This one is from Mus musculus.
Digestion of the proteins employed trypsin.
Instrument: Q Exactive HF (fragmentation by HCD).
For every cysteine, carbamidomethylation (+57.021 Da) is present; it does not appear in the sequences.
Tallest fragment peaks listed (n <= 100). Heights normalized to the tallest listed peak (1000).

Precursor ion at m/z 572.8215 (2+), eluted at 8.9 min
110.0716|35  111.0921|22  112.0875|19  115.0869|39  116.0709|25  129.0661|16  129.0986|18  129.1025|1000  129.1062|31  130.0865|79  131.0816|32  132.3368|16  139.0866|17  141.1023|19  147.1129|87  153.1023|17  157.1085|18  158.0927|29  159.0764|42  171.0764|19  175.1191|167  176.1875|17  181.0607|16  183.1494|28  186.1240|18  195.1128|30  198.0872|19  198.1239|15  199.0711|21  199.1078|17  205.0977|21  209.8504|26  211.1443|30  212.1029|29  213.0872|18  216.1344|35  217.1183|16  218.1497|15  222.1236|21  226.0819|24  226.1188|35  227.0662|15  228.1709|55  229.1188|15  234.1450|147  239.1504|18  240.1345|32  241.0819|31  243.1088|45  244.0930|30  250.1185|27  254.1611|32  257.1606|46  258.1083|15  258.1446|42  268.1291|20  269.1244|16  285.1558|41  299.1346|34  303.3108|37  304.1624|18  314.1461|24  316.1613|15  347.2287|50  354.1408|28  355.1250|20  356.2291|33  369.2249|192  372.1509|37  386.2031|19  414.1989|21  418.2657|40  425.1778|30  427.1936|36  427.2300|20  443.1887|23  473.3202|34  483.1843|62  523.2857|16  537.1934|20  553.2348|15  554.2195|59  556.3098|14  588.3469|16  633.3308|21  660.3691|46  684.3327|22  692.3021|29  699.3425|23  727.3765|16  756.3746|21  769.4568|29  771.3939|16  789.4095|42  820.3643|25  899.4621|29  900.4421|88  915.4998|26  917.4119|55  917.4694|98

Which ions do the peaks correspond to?
147.1129	y1 +K
234.1450	y2 +S
347.2287	y3 +L
418.2657	y4 +A
660.3691	y6 +NQ
789.4095	y7 +E
917.4694	y8 +Q
523.2857	y9++ +K
228.1709	b2 +VK
356.2291	b3 +Q
727.3765	b6 +ENQ
129.1025	y1-H2O
130.0865	y1-NH3
216.1344	y2-H2O
217.1183	y2-NH3
771.3939	y7-H2O
386.2031	y7-H2O++
899.4621	y8-H2O
900.4421	y8-NH3
211.1443	b2-NH3
314.1461	internal NQA
354.1408	internal QEN-H2O
372.1509	internal QEN
427.2300	internal NQAL
443.1887	internal ENQA

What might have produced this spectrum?
1. VKQENQALSK	99%

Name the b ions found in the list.
b2, b3 and b6.

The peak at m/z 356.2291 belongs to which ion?
The peak at m/z 356.2291 is b3: the first 3 residues (VKQ), charge 1+.

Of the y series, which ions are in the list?
y1, y2, y3, y4, y6, y7, y8 and y9.

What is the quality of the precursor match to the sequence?
Theoretical m/z 572.8197; mass error +3.2 ppm.